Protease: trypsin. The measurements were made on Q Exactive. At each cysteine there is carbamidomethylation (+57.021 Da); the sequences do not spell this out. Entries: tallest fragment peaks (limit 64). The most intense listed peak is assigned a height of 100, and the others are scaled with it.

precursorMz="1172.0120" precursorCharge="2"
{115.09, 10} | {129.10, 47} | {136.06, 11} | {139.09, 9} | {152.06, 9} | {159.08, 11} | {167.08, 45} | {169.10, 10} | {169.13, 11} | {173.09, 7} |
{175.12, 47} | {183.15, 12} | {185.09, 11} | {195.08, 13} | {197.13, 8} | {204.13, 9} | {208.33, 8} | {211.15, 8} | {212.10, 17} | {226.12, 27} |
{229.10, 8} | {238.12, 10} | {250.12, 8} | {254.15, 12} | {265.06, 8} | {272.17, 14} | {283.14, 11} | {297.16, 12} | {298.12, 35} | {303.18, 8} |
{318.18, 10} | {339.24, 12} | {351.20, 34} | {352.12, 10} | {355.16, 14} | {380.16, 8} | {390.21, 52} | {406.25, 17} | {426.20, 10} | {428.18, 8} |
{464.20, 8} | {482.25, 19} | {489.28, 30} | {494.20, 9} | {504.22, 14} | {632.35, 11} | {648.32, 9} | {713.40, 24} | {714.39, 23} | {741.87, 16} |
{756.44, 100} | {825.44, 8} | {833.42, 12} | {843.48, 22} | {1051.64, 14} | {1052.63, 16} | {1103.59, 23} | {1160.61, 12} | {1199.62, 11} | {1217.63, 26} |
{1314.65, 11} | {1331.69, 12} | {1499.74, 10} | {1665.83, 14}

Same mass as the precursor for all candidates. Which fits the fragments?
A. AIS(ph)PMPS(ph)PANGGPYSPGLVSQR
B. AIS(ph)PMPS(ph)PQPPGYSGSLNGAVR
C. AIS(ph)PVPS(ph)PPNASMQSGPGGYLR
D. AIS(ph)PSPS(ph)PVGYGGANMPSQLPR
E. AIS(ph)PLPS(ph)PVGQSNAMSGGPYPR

AIS(ph)PMPS(ph)PANGGPYSPGLVSQR, option A.

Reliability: firm
Labelled peaks:
167.08  internal SP-H2O
169.10  internal PA
175.12  y(1)
185.09  internal SP
212.10  internal GGP
229.10  internal PM
254.15  b(3)-H3PO4
265.06  internal S(ph)P
283.14  internal PAN
303.18  y(2)
351.20  b(4)-H3PO4
352.12  b(3)
390.21  y(3)
482.25  b(5)-H3PO4
489.28  y(4)
741.87  y(15)-NH3^2+
756.44  y(7)
833.42  y(17)-H3PO4^2+
843.48  y(8)
1103.59  y(10)
1160.61  y(11)
1199.62  y(12)-H2O
1217.63  y(12)
1314.65  y(13)-NH3
1331.69  y(13)
1665.83  y(17)-H3PO4